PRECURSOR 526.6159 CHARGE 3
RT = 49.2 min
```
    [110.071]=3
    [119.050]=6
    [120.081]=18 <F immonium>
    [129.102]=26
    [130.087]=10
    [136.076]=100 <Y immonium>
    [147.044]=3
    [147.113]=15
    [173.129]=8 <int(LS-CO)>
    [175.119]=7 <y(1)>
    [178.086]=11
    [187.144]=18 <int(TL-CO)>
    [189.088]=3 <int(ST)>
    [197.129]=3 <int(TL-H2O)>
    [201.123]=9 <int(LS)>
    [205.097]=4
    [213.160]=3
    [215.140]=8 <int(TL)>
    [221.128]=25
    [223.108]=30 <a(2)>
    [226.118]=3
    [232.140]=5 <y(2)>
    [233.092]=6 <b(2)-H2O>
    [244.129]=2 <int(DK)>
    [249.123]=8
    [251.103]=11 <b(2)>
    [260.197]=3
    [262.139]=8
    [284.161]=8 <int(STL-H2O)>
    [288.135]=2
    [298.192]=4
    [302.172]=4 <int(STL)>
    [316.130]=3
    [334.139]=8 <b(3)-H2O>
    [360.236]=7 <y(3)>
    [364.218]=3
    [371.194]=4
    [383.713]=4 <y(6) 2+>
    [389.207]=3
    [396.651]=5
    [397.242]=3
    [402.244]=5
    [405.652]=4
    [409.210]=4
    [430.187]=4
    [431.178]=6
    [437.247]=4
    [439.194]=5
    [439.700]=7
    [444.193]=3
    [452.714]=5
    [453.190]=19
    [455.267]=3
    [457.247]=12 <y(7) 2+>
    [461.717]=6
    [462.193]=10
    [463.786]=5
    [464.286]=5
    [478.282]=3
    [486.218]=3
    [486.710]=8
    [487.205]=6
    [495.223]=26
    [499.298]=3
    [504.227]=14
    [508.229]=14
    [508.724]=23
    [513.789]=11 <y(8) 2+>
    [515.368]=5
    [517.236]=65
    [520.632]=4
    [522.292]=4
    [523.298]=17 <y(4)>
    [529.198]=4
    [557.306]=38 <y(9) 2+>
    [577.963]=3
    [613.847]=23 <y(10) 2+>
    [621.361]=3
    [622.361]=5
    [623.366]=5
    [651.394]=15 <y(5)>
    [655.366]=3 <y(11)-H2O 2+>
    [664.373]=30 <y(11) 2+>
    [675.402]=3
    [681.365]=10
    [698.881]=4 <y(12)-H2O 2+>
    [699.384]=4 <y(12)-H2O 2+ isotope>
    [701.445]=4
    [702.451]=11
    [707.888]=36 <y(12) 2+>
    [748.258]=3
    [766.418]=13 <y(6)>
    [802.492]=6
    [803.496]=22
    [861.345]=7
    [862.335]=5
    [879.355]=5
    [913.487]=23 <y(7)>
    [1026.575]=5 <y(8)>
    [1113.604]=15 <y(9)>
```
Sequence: YSTLSLFDKYKGR, probability 99%
Modified residues: none; Theoretical neutral mass: 1576.8249 Da; Mass error: +0.6 ppm; Matched intensity: 49%; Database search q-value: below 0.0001; From protein: Protein PRRC2B (Prrc2b, Q7TPM1); Organism: Mus musculus; Precursor neutral mass: 1576.826 Da; Order taken from the database: none

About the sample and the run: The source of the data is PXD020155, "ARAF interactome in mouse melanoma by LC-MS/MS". The origin of the sample is Mus musculus. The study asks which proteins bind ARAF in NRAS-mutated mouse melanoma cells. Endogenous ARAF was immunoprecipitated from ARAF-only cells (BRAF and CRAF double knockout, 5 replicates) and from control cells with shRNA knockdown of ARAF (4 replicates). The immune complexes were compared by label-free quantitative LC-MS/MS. The sample: strain: NRAS-mutated mouse melanoma cells; material: cultured melanoma cells; medium: HAM F-12 with 10% fetal bovine serum; extract: anti-ARAF immunoprecipitation, on-bead tryptic digest. Digestion: trypsin. Spectra were acquired by HCD fragmentation; the instrument was Q Exactive HF-X.